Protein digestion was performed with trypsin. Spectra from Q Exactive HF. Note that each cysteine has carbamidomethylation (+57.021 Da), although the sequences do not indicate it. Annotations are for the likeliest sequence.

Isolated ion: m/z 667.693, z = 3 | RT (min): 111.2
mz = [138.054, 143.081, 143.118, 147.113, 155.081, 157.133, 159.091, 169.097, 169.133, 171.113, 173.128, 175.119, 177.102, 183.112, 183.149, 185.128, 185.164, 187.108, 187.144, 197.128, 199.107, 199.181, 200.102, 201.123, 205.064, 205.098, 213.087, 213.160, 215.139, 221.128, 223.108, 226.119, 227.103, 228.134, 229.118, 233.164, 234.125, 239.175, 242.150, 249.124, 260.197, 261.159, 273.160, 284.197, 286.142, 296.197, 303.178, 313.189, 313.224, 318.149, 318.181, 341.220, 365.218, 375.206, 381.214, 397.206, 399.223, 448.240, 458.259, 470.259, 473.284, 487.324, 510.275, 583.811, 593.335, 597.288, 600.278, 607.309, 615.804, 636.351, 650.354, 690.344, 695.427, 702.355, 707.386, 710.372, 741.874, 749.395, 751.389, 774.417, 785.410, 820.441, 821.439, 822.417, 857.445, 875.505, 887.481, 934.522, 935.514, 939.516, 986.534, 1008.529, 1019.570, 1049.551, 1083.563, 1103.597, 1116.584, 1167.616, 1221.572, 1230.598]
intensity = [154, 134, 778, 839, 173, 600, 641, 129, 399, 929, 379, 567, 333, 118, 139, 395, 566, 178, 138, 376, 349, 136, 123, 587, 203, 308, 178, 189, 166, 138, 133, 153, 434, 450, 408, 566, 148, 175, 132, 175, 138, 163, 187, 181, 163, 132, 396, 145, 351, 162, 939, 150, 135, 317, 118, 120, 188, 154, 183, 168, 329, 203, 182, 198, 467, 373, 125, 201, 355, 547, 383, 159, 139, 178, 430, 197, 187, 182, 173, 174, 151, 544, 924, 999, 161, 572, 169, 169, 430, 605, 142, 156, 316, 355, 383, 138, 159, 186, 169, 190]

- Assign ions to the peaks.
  {"147.113": "y1", "260.197": "y2", "187.144": "y3^2+", "487.324": "y4", "695.427": "y6", "939.516": "y8", "470.259": "y8^2+", "1083.563": "y10", "1230.598": "y11", "615.804": "y11^2+", "171.113": "b2", "318.181": "b3", "875.505": "y8-CH4SO", "1008.529": "y9-H2O", "1019.570": "y10-CH4SO", "143.118": "a2", "228.134": "int. GLG", "284.197": "int. LGL", "318.149": "int. GIM(+15.99)", "341.220": "int. NLL", "375.206": "int. GFLG"}

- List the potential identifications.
  IGFLGLGIM(+15.99)GSPM(+15.99)AHNLLK
Reliability: 0.99

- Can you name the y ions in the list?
  y1, y2, y3, y4, y6, y8, y10 and y11.

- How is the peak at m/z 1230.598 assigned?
  m/z 1230.598 is labelled y11, which refers to the last 11 residues (MGSPMAHNLLK), charge 1+.

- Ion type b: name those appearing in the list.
  b2 and b3.

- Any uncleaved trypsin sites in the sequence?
  Zero.